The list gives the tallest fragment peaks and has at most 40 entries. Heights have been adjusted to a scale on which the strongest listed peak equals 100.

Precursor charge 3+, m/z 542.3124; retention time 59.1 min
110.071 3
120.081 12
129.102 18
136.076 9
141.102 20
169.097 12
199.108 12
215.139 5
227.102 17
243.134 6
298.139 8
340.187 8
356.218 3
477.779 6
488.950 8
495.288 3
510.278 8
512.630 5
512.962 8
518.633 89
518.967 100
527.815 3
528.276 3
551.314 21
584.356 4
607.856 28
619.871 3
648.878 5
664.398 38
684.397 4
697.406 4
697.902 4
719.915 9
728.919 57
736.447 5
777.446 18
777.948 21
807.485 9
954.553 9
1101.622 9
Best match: APELLFFAKRYKAA
Chance of being right: 0.99
PTMs: none
Molecular formula: C79H121N19O18
Precursor mass error: +1.0 ppm
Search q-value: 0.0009
Organism: Homo sapiens
Stretches of unproven order: K9-A14
Peak assignments: imm F = 120.08; imm Y = 136.08; a2 = 141.10; b2 = 169.10; PE-CO internal = 199.11; EL-CO internal = 215.14; PE internal = 227.10; EL internal = 243.13; b3 = 298.14; PEL internal = 340.19; ELL internal = 356.22; y8++ = 477.78; y13+++ = 518.63; y13+++ iso1 = 518.97; y9++ = 551.31; y10++ = 607.86; y11++ = 664.40; y12-H2O++ = 719.92; y12++ = 728.92; y6 = 736.45; y13++ = 777.45; y13++ iso1 = 777.95; y7 = 807.49; y8 = 954.55; y9 = 1101.62

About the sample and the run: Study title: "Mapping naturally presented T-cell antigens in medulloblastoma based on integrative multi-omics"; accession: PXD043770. The biological material was derived from Homo sapiens. Sample details: material: brain tumor tissue; clinical group: medulloblastoma; extract: HLA class II immunoprecipitation (Tü39 and L243). Protease treatment was omitted before the peptides were measured. Instrument and fragmentation method: Orbitrap Fusion Lumos, HCD.